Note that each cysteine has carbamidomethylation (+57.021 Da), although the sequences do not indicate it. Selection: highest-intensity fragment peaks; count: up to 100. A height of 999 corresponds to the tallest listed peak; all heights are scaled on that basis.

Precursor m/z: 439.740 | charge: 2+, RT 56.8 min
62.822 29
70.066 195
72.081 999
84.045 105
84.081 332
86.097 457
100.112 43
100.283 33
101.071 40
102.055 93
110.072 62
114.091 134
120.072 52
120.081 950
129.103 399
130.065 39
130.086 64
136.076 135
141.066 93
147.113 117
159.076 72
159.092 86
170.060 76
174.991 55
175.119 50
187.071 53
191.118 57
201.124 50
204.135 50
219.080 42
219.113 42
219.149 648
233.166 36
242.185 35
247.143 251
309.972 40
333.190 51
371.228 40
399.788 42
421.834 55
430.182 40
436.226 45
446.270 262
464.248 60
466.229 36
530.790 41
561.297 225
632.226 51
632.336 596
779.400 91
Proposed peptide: VFADISRA
Confidence: 99%
Could also be: none in contention
Intensity explained: 63%
From protein: Glutamate-1-semialdehyde 2,1-aminomutase (hemL, A0ABM5LZJ0)
Location: 423-430
Precursor neutral mass: 877.465 Da
Order not fixed by the main ion series: S6-A8
Fragment assignments:
72.08: imm(V)
86.10: imm(L/I)
120.08: imm(F)
159.08: AD-CO internal
187.07: AD internal
191.12: FA-CO internal
201.12: IS internal
219.11: FA internal
219.15: a2
247.14: b2
333.19: y3
446.27: y4
561.30: y5
632.34: y6
779.40: y7

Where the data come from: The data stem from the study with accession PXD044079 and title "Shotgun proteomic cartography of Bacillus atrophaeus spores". This one is from Bacillus atrophaeus ATCC 9372. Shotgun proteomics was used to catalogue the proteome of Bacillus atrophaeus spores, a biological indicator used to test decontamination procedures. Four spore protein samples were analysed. The sample: strain: ATCC 9372; material: spores; extract: SDS-PAGE single band, trypsin digest. The proteins had been digested by trypsin. Data were collected on Q Exactive HF.